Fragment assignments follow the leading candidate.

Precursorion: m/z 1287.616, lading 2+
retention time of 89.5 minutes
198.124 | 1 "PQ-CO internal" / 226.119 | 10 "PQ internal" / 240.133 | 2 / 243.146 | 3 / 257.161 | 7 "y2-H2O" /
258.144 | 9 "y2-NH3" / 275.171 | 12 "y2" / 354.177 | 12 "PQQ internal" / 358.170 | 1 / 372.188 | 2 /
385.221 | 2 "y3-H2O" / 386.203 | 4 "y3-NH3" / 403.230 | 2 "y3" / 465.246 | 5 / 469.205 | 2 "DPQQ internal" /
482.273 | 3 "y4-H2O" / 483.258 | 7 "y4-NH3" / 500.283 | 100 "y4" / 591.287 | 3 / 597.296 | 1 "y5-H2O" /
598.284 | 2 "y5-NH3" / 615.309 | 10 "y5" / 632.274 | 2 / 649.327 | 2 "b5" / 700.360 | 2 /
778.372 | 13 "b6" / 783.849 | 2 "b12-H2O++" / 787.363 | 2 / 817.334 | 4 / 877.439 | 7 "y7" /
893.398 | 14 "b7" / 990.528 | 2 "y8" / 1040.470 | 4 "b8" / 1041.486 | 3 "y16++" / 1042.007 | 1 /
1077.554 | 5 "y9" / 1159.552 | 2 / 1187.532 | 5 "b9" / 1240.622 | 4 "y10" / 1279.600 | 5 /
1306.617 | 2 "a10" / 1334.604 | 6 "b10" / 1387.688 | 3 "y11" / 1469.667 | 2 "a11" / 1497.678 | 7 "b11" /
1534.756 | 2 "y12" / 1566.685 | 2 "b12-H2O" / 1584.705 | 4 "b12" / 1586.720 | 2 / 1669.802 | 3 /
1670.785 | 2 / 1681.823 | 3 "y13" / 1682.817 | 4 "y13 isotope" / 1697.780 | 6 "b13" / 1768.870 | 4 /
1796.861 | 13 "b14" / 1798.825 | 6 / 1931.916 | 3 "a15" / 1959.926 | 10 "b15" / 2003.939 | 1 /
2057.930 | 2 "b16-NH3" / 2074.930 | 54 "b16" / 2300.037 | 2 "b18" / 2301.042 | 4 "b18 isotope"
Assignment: SYLEREDFFFYSLVYDPQQK
Chance of being right: 99%
Explained intensity: 88% | Backbone bonds with an ion: 15 of 19 | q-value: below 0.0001 | Protein's organism: Mus musculus | Observed mass: 2573.217 Da | Order taken from the database: S1-E4, Q19-K20

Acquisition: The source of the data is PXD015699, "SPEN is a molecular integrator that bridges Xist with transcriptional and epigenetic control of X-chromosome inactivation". Organism: Mus musculus. Sample details: material: nuclear extract; extract: GFP-trap immunoprecipitate. The proteins underwent trypsin digestion. Spectra were acquired by HCD fragmentation; the instrument was Q Exactive HF-X.